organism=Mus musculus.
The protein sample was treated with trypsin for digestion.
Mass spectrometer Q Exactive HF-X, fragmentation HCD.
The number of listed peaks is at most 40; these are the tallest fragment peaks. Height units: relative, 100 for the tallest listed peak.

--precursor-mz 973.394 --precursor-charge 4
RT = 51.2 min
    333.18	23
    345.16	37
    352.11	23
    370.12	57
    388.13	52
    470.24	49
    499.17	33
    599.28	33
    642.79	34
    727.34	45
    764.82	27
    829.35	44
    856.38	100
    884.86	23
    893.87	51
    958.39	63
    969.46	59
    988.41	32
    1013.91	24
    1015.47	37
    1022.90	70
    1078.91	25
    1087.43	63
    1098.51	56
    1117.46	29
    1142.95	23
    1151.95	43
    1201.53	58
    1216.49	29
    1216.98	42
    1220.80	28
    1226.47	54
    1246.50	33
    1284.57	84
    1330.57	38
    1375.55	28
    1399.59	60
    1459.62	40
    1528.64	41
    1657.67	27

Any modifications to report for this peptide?
Nope.

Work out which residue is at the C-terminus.
K, lysine.

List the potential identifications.
  NVMYLHQEGEEEEEEEEEEEDGEEIEQEHEGK - 99%

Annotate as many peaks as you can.
333.18,y3+
345.16,b3+
370.12,internal EEE-H2O
388.13,internal EEE
470.24,y4+
599.28,y5+
642.79,y11++
727.34,y6+
764.82,y13++
829.35,y14++
856.38,y7+
884.86,y15-H2O++
893.87,y15++
958.39,y16++
969.46,y8+
1013.91,y17-H2O++
1015.47,b8+
1022.90,y17++
1078.91,y18-NH3++
1087.43,y18++
1098.51,y9+
1142.95,y19-H2O++
1151.95,y19++
1201.53,b10+
1226.47,y30+++
1284.57,y11+
1330.57,b11+
1399.59,y12+
1459.62,b12+
1528.64,y13+
1657.67,y14+

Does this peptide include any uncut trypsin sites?
There are none.